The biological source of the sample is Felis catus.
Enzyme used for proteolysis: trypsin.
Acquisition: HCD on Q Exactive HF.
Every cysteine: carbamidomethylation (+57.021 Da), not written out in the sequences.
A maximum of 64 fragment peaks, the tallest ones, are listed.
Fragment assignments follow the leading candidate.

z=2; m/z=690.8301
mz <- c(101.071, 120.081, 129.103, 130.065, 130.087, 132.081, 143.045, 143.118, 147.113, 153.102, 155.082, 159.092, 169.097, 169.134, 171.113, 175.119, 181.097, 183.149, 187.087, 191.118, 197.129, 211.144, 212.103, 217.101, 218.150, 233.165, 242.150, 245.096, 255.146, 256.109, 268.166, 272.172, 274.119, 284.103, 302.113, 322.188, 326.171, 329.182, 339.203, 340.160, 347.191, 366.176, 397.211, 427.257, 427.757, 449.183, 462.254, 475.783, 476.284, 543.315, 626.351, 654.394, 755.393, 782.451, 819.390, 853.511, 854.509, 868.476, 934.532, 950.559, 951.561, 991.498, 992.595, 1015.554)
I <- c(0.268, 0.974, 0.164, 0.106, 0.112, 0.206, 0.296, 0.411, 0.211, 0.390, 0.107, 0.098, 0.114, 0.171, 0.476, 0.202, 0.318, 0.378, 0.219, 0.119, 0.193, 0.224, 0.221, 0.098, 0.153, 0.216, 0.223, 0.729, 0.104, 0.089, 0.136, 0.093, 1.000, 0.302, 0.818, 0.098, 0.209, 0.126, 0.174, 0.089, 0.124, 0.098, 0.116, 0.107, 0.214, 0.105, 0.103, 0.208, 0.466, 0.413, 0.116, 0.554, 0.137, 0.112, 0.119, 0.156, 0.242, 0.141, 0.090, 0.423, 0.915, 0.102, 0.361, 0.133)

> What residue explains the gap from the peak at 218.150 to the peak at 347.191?
Gap: 129.041 | Match: glutamate (E) | Residue mass: 129.043

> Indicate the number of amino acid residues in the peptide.
11 amino acid residues.

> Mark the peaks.
m/z 147.113: y1
m/z 218.150: y2
m/z 347.191: y3
m/z 543.315: y5
m/z 819.390: y7
m/z 302.113: b2
m/z 449.183: b3
m/z 129.103: y1-H2O
m/z 130.087: y1-NH3
m/z 329.182: y3-H2O
m/z 626.351: y6-CH4SO
m/z 755.393: y7-CH4SO
m/z 868.476: y8-CH4SO
m/z 1015.554: y9-CH4SO
m/z 284.103: b2-H2O
m/z 274.119: a2
m/z 326.171: int(PVE)
m/z 397.211: int(PVEA)
m/z 120.081: imm(F)
m/z 159.092: imm(W)

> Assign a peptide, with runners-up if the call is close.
{"DWFIEM[Oxidation]PVEAK": 0.99}

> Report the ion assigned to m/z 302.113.
m/z 302.113 corresponds to b2, i.e. the first 2 residues (DW), charge 1+.